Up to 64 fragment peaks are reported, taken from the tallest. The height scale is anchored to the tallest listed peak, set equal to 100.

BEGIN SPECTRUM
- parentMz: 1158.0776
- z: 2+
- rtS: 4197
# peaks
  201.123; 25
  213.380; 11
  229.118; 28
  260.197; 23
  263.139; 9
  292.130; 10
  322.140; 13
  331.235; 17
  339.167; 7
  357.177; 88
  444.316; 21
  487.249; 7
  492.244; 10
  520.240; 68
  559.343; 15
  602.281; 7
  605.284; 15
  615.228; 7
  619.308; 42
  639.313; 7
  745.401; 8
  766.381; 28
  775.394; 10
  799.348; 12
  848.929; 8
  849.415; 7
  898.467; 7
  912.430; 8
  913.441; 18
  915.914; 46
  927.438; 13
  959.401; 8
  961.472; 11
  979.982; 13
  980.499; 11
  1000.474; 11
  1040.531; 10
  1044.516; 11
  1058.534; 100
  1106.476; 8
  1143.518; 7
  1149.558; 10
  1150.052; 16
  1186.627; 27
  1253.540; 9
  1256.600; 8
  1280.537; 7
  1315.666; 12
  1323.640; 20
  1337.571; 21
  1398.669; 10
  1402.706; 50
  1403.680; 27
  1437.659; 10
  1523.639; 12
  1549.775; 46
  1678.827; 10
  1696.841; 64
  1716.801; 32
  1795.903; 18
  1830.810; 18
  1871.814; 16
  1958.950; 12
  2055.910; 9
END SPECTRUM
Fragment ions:
201.123: a2
229.118: b2
260.197: y2
263.139: internal-YV
292.130: internal-QY
331.235: y3
339.167: b3-H2O
357.177: b3
444.316: y4
492.244: a4
520.240: b4
559.343: y5
602.281: b5-NH3
615.228: internal-PSEADD
619.308: b5
745.401: y7
766.381: b6
775.394: y14²⁺
848.929: y15²⁺
898.467: y16²⁺
913.441: b7
961.472: y9
979.982: y17²⁺
1000.474: b8
1040.531: y10-H2O
1058.534: y10
1149.558: precursor-NH3²⁺
1150.052: precursor-NH3²⁺+i
1186.627: y11
1315.666: y12
1402.706: y13
1549.775: y14
1678.827: y15-H2O
1696.841: y15
1795.903: y16
1871.814: b16
1958.950: y17
Top hit: DLQYVFFSEKPSEADDLAIK (confidence 99%)
PTMs: none
Intensity explained: 71%
Cleavages seen: 15 of 19
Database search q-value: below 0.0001
Precursor neutral mass: 2314.141 Da
Residues whose order the peaks leave open: D1-L2, S12-E13, A14-D15, I19-K20

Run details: Species: Maribacter sp. MAR_2009_72. Sample conditions: strain: MAR_2009_72 (DSM 29384); material: cells; medium: HaHa_100V with 0.3 g/L casamino acids; treatment: galactose; dose: 2 g/L; time: harvest at OD600 0.25. The proteins were cleaved with trypsin. Instrument: Q Exactive HF (fragmentation by HCD).